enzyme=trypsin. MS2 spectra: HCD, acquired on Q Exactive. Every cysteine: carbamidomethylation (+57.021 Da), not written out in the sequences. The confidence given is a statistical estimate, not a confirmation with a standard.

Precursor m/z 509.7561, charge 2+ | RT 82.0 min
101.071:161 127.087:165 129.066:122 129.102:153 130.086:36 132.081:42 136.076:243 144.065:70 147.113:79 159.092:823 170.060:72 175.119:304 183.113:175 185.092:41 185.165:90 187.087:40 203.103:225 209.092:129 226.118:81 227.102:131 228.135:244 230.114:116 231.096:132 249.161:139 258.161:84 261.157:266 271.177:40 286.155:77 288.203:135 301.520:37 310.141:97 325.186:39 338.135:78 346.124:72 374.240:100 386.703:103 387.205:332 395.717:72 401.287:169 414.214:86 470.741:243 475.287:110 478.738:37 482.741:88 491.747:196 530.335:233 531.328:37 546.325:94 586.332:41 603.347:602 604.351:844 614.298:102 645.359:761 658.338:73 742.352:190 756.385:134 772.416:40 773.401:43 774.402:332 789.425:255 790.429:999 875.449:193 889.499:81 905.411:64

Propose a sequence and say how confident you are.
[+42.0106]-TTEDEIIR
P(correct): 99%
Runners-up: none in contention

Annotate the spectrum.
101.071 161 none
127.087 165 none
129.066 122 none
129.102 153 none
130.086 36 none
132.081 42 none
136.076 243 none
144.065 70 b1+
147.113 79 none
159.092 823 none
170.060 72 none
175.119 304 y1+
183.113 175 none
185.092 41 none
185.165 90 none
187.087 40 none
203.103 225 none
209.092 129 none
226.118 81 none
227.102 131 b2-H2O+
228.135 244 none
230.114 116 none
231.096 132 none
249.161 139 none
258.161 84 none
261.157 266 none
271.177 40 y2-NH3+
286.155 77 none
288.203 135 y2+
301.520 37 none
310.141 97 none
325.186 39 none
338.135 78 none
346.124 72 internal TED
374.240 100 none
386.703 103 none
387.205 332 none
395.717 72 none
401.287 169 y3+
414.214 86 none
470.741 243 none
475.287 110 none
478.738 37 none
482.741 88 none
491.747 196 none
530.335 233 y4+
531.328 37 none
546.325 94 none
586.332 41 none
603.347 602 none
604.351 844 none
614.298 102 none
645.359 761 y5+
658.338 73 none
742.352 190 none
756.385 134 y6-H2O+
772.416 40 none
773.401 43 none
774.402 332 y6+
789.425 255 none
790.429 999 none
875.449 193 y7+
889.499 81 none
905.411 64 none
Probably mixed in: GAVWGATLNK, charge 2, m/z 508.78; its peaks: b2+ 129.07, y1+ 147.11, b3+ 228.14, y2+ 261.16, y3+ 374.24, b4+ 414.21, y4+ 475.29, y5+ 546.33, y6+ 603.35, y7+ 789.43